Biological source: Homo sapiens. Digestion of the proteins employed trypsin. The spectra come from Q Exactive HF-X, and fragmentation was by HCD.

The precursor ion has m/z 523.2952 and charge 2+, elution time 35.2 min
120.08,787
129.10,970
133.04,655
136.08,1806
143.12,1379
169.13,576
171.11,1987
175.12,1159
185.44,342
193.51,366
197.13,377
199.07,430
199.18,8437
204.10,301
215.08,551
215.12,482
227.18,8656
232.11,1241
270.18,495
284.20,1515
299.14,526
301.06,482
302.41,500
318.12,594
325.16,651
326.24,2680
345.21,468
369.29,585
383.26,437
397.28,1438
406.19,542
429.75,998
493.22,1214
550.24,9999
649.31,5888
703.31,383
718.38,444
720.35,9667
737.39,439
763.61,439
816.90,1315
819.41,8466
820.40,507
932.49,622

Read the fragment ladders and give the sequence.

Given a precursor m/z of 523.2952 and a charge of 2+, the neutral mass equals 1044.576 Da.

Reading from the C-terminal end, the y series starts at water plus a proton (19.018):
y1 175.12: +156.10 = R
y3 406.19: +231.07 = a gap consistent with A + C(+57.02)
y4 493.22: +87.03 = S
y5 550.24: +57.02 = G
y6 649.31: +99.07 = V
y7 720.35: +71.04 = A
y8 819.41: +99.06 = V
y9 932.49: +113.08 = L/I
How far from the last y ion to MH+? 113.09 = L/I

From the N-terminus, the b series, with one proton (1.007) as its origin:
b2 227.18: +226.17 = maybe L/I + L/I
b3 326.24: +99.06 = V
b4 397.28: +71.04 = A

What the steps support is LLVAVGS[231.07]R; they leave the rest open. L = Leu or Ile.

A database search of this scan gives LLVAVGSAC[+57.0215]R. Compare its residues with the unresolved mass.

AC[+57.0215] weighs 231.068, for the gap of 231.07.
The peptide's calculated mass is 1044.575 Da.

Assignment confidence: high, 99%
Peak labels:
- 133.04: immonium C(cam)
- 143.12: internal-VA-CO
- 171.11: internal-VA
- 175.12: y1
- 199.18: a2
- 227.18: b2
- 270.18: internal-VAV
- 284.20: internal-LVA
- 318.12: y2-NH3
- 325.16: y6 2+
- 326.24: b3
- 369.29: a4
- 383.26: internal-LVAV
- 397.28: b4
- 406.19: y3
- 493.22: y4
- 550.24: y5
- 649.31: y6
- 720.35: y7
- 819.41: y8
- 932.49: y9